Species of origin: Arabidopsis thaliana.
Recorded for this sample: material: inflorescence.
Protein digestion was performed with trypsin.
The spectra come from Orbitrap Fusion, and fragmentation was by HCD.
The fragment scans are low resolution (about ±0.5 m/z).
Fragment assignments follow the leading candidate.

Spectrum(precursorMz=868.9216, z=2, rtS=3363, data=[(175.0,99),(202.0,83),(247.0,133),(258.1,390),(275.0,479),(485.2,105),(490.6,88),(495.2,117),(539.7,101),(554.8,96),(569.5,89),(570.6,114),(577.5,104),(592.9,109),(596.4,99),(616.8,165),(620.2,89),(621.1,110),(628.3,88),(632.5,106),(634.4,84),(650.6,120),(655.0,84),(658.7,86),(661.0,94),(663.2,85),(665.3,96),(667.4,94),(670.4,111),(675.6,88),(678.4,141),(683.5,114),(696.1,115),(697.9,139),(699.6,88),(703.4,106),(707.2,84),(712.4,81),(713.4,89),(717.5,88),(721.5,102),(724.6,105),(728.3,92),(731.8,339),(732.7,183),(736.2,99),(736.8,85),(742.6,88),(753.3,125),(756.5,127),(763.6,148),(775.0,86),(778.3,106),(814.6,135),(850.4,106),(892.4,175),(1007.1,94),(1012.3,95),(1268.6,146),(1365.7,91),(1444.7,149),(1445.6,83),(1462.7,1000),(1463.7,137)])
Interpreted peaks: y1 at 175.0 | y5 at 650.6 | y6 at 763.6 | y7 at 892.4 | y11 at 1268.6 | y12 at 1365.7 | y12++ at 683.5 | y13 at 1462.7 | y13++ at 731.8 | b2 at 275.0 | y13-H2O at 1444.7 | b7-H2O at 712.4 | a2 at 247.0 | y13-H2O isotope at 1445.6 | y13 isotope at 1463.7
Peptide call: HHPPSSSDEISQFLR (99%)
Chemical formula: C75H113N23O25; Calculated mass: 1735.8278 Da; Error: +0.5 ppm; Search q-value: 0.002; Observed mass: 1735.829 Da; Residues whose order the peaks leave open: S5-D8, S11-L14